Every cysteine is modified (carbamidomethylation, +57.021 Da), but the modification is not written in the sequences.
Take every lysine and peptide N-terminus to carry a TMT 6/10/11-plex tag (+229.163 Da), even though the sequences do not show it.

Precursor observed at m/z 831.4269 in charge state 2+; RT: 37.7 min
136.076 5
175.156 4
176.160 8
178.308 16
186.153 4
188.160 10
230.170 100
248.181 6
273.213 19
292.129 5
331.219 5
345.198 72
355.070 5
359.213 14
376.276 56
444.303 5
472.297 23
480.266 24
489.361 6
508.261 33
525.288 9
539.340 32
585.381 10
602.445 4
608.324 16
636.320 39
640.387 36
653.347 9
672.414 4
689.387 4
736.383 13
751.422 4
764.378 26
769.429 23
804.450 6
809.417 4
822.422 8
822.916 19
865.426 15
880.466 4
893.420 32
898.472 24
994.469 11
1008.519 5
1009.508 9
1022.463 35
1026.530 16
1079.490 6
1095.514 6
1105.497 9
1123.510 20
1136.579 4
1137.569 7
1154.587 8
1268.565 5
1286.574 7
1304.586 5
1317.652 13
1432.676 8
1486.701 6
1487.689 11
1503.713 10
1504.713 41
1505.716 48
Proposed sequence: DYQQEETYK (prob. 99%)
Modified residues: only the fixed ones; Calculated mass: 1660.8350 Da; Error: +2.5 ppm; Share of listed intensity explained: 70%; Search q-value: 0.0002; Precursor neutral mass: 1660.839 Da; Residues the ladder does not order: none
Labelled peaks: Imm-Y 136.076, cleaved tag 230.170, int YQ 292.129, b1 345.198, y1 376.276, a2 480.266, b2 508.261, y2 539.340, a3 608.324, b3 636.320, y3 640.387, a4 736.383, y4-H2O 751.422, b4 764.378, y4 769.429, prec-H2O^2+ 822.422, prec-NH3^2+ 822.916, a5 865.426, y5-H2O 880.466, b5 893.420, y5 898.472, a6 994.469, y6-H2O 1008.519, y6-NH3 1009.508, b6 1022.463, y6 1026.530, a7 1095.514, b7-H2O 1105.497, b7 1123.510, y7-H2O 1136.579, y7-NH3 1137.569, y7 1154.587, b8-H2O 1268.565, b8 1286.574, y8 1317.652

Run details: The biological material was derived from Arabidopsis thaliana. Conditions of this sample: strain: Col-4; material: seedlings; genotype: wild type; medium: half-strength Murashige and Skoog, 1% sucrose, agar; fraction: 5. Enzyme used for proteolysis: trypsin. Acquisition: HCD on Orbitrap Fusion Lumos.